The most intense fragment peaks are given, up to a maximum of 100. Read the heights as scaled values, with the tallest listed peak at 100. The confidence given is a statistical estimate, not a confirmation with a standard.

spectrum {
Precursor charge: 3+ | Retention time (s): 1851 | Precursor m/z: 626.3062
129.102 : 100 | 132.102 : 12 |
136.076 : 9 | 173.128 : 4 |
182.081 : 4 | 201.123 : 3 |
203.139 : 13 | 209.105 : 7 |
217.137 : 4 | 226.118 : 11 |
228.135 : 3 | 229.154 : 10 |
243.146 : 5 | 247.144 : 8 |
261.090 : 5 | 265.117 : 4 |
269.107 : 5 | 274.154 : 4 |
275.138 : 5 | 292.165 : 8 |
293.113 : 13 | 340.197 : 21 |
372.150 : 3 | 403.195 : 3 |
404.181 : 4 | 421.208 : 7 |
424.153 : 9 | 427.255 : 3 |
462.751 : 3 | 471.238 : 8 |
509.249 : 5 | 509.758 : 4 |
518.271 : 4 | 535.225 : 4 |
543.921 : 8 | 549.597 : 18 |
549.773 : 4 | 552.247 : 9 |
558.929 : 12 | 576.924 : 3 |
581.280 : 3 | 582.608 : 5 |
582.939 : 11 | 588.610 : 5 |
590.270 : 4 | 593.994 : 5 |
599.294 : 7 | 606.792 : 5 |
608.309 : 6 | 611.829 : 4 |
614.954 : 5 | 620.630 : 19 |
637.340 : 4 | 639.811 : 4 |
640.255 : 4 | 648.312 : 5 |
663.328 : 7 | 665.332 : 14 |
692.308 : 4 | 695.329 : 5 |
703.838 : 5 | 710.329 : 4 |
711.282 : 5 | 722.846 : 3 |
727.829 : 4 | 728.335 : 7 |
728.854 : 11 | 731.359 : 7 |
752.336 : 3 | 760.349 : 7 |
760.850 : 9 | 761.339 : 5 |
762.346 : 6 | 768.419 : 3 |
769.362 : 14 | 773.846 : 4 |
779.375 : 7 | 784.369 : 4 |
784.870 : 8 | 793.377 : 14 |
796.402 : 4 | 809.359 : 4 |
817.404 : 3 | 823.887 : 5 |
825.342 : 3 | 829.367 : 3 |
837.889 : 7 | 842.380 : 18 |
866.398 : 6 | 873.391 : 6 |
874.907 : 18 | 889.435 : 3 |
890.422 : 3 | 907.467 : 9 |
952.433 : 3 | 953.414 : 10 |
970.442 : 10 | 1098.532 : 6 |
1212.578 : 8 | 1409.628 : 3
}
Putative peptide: KYEMINKQNEQMHAL
Probability correct: 0.99
PTMs: none
Theoretical neutral mass: 1875.8971 Da
Bond coverage: 14 of 14
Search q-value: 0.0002
Order not fixed by the main ion series: none
Peak annotations: 132.10 y(1), 136.08 immonium Y, 203.14 y(2), 209.11 internal HA, 228.14 internal IN, 243.15 internal NK, 261.09 internal EM, 265.12 internal YE-CO, 269.11 internal MH, 274.15 b(2)-H2O, 275.14 b(2)-NH3, 292.17 b(2), 293.11 internal YE, 340.20 y(3), 372.15 internal QNE, 403.20 b(3)-H2O, 404.18 b(3)-NH3, 421.21 b(3), 424.15 internal YEM, 471.24 y(4), 509.76 b(8)-NH3^2, 518.27 b(8)^2, 535.23 b(4)-NH3, 549.77 y(9)^2, 552.25 b(4), 599.29 y(5), 606.79 y(10)^2, 620.63 precursor-NH3^3, 637.34 a(5), 639.81 b(10)^2, 663.33 y(11)^2, 665.33 b(5), 695.33 b(11)-NH3^2, 703.84 b(11)^2, 710.33 y(6)-H2O, 728.34 y(6), 728.85 y(12)^2, 760.35 b(12)-H2O^2, 760.85 b(12)-NH3^2, 762.35 b(6)-NH3, 769.36 b(12)^2, 779.38 b(6), 784.37 y(13)-H2O^2, 784.87 y(13)-NH3^2, 793.38 y(13)^2, 837.89 b(13)^2, 842.38 y(7), 866.40 y(14)-NH3^2, 874.91 y(14)^2, 907.47 b(7), 952.43 y(8)-H2O, 953.41 y(8)-NH3, 970.44 y(8), 1098.53 y(9), 1212.58 y(10)

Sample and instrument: Source species: Homo sapiens. The study asks whether arginines in the RG-rich regions of the human RNA-binding protein PRRC2B are methylated. HA-tagged PRRC2B was immunoprecipitated from transfected HEK 293T cells, digested with chymotrypsin and analysed by LC-MS/MS to map methylated arginines. Recorded for this sample: strain: HEK 293T; extract: chymotrypsin digest. Enzyme: chymotrypsin. Measured on Q Exactive (HCD).